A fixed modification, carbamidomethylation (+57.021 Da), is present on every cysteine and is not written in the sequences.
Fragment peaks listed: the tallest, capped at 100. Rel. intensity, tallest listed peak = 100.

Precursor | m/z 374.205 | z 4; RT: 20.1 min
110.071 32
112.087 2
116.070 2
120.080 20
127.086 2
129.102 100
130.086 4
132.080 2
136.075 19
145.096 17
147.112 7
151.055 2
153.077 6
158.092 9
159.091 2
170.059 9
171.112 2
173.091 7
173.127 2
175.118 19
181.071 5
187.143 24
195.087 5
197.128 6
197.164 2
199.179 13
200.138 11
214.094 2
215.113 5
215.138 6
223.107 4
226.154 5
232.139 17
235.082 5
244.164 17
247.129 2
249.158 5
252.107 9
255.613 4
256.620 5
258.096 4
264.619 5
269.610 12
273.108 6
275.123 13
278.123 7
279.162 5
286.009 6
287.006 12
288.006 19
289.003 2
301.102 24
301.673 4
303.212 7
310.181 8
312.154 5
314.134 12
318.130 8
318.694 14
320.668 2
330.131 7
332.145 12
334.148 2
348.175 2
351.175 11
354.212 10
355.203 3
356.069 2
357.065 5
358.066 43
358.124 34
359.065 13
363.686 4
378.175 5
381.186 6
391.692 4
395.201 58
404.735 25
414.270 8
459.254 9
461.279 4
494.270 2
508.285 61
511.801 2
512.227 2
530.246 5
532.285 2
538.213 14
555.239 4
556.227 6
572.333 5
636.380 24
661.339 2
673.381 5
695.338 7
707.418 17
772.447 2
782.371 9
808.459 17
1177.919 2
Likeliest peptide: [+43.0058]-HHGPTITAKLYGR 0.35
Peak labels: 110.071 -> immonium H, 112.087 -> immonium R-NH3, 136.075 -> immonium Y, 153.077 -> a1, 158.092 -> y1-NH3, 175.118 -> y1, 181.071 -> b1, 215.113 -> y2-NH3, 232.139 -> y2, 278.123 -> b5-H2O^2, 310.181 -> y5-NH3^2, 318.130 -> b2, 318.694 -> y5^2, 354.212 -> y6^2, 378.175 -> y3-NH3, 395.201 -> y3, 404.735 -> y7^2, 414.270 -> int ITAK, 461.279 -> y8^2, 508.285 -> y4, 511.801 -> y9^2, 555.239 -> b5-H2O, 636.380 -> y5, 707.418 -> y6, 808.459 -> y7

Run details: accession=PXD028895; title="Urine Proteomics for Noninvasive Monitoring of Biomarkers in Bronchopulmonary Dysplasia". The sample was obtained from Homo sapiens. 50 µL urine processed by MStern Blotting (PVDF membrane-based 96-well digestion); LC-MS/MS on Q Exactive with data-dependent acquisition. Enzymatic digestion was performed using trypsin. Mass spectrometer Q Exactive, fragmentation HCD.